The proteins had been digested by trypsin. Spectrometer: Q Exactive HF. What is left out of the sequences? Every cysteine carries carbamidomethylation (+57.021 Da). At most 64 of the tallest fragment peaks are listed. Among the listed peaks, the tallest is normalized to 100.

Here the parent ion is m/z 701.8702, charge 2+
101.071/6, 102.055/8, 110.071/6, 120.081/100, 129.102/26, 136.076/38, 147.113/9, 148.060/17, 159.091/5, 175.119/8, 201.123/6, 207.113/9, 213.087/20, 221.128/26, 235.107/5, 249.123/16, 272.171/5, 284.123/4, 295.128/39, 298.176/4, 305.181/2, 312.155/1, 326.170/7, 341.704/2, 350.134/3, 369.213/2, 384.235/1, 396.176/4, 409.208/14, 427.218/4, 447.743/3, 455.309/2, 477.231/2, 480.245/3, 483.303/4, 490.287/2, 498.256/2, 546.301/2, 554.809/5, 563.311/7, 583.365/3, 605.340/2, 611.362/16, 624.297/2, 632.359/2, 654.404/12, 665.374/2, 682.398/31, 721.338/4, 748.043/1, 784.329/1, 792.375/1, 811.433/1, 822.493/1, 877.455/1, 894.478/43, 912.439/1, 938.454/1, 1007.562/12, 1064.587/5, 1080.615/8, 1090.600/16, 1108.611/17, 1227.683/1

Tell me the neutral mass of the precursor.
1401.726 Da, i.e. (m/z − 1.00728) × 2.

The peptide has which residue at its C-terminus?
E = glutamate.

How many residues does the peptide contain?
A total of 12 residues.

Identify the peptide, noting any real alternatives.
IRNVQAPDITFE
Probability correct: 0.99

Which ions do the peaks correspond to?
m/z 101.071: immonium Q
m/z 102.055: immonium E
m/z 120.081: immonium F
m/z 148.060: y1
m/z 213.087: int(PD)
m/z 221.128: int(TF-CO)
m/z 249.123: int(TF)
m/z 284.123: int(APD)
m/z 295.128: y2
m/z 326.170: int(PDI)
m/z 341.704: b6++
m/z 384.235: b3
m/z 396.176: y3
m/z 427.218: int(PDIT)
m/z 447.743: b8++
m/z 455.309: a4
m/z 477.231: int(DITF)
m/z 483.303: b4
m/z 554.809: b10++
m/z 583.365: a5
m/z 611.362: b5
m/z 654.404: a6
m/z 665.374: b6-NH3
m/z 682.398: b6
m/z 721.338: y6
m/z 792.375: y7
m/z 877.455: b8-NH3
m/z 894.478: b8
m/z 1007.562: b9
m/z 1080.615: a10
m/z 1090.600: b10-H2O
m/z 1108.611: b10

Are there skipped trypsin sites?
1 altogether: after R2.

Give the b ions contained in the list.
b3, b4, b5, b6, b8, b9 and b10.